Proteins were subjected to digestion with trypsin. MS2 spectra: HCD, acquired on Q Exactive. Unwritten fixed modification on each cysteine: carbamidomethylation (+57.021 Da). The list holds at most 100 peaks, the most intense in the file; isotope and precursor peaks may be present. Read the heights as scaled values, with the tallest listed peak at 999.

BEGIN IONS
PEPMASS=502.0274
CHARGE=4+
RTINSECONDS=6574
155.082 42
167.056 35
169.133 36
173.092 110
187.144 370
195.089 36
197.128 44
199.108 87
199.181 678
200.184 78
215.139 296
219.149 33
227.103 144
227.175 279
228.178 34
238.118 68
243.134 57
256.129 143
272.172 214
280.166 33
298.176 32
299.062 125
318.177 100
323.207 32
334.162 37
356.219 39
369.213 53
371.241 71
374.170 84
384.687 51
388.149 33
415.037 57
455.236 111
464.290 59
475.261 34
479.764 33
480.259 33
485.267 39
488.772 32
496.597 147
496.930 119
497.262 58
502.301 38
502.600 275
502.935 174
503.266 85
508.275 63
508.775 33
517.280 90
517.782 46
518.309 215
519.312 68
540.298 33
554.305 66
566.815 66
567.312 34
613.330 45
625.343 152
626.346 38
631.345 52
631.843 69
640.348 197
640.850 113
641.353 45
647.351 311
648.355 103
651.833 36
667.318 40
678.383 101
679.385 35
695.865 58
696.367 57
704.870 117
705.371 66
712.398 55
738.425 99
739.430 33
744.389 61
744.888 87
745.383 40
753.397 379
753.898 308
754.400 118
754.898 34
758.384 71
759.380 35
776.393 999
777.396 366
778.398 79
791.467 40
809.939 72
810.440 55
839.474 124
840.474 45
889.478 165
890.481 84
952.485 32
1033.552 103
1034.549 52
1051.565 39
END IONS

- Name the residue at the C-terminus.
  The residue is lysine (K).

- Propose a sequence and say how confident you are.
  - ATTIIPEFVGHTIAVHNGK: 0.99

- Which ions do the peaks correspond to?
  y14++ at 753.397, y14++ iso1 at 753.898, y12++ at 640.348, y6 at 625.343, b3-H2O at 256.129, y8 at 839.474, y14++ iso2 at 754.400, y13++ at 704.870, y12++ iso1 at 640.850, y4 at 455.236, b2 at 173.092, y10 at 1033.552, y3 at 318.177, y7 at 738.425, y10++ at 517.280, y14-NH3++ at 744.888, int. PEF at 374.170, y15++ at 809.939, y12-H2O++ iso1 at 631.843, y13++ iso1 at 705.371, y5 at 554.305, y11++ at 566.815, y10-H2O++ at 508.275, y14-H2O++ at 744.389, y13-H2O++ at 695.865, y13-H2O++ iso1 at 696.367, y15++ iso1 at 810.440, b4-H2O at 369.213, y10 iso1 at 1034.549, y12-H2O++ at 631.345, y10++ iso1 at 517.782, y8 iso1 at 840.474, y12++ iso2 at 641.353, b2-H2O at 155.082, int. PEFVGH at 667.318, y6 iso1 at 626.346, y11++ iso1 at 567.312, y14++ iso3 at 754.898, y9-H2O++ at 479.764, y7 iso1 at 739.430, y9-NH3++ at 480.259, y15+++ at 540.298, y10-H2O++ iso1 at 508.775, y9++ at 488.772